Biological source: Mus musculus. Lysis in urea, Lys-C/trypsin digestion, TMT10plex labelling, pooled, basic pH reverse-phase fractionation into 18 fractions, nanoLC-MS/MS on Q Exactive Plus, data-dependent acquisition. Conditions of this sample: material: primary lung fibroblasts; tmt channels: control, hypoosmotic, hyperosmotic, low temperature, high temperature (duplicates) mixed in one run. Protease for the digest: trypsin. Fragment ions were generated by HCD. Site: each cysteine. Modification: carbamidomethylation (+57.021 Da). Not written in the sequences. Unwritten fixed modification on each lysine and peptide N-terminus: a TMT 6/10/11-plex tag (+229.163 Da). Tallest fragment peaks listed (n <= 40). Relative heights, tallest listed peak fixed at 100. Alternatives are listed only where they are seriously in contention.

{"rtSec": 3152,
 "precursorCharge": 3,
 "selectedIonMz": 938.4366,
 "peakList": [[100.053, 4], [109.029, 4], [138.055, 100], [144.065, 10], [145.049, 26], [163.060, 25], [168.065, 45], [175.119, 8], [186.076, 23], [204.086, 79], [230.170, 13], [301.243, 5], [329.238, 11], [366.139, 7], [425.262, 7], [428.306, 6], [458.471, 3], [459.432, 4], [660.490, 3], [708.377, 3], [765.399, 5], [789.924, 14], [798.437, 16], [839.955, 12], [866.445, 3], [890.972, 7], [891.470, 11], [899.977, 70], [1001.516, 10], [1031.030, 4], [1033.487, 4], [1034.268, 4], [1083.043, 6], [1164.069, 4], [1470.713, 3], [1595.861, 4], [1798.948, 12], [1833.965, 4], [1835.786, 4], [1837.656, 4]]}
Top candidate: VVN[Glycan:HexNAc2Hex5]STTGPGEHLR picked at isotope +1 (0.90)
PTMs: an N-glycan of composition HexNAc2Hex5 on N3 | Calculated mass: 2811.2859 Da | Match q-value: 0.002 | Protein: Thrombospondin-1 (Thbs1, P35441) | Location: 1065-1077 | Protein's organism: Mus musculus
Ion assignments:
  138.06 oxonium HexNAc fragment
  144.07 oxonium HexNAc fragment
  168.07 oxonium HexNAc-2H2O
  175.12 y1
  186.08 oxonium HexNAc-H2O
  204.09 oxonium HexNAc
  230.17 tag ion
  301.24 a1
  329.24 b1
  366.14 oxonium HexHexNAc
  425.26 y3
  428.31 b2
  708.38 y6
  765.40 y7
  798.44 Y0 2+
  866.45 y8
  899.98 Y1 2+
  1001.52 Y2 2+
  1595.86 Y0
  1798.95 Y1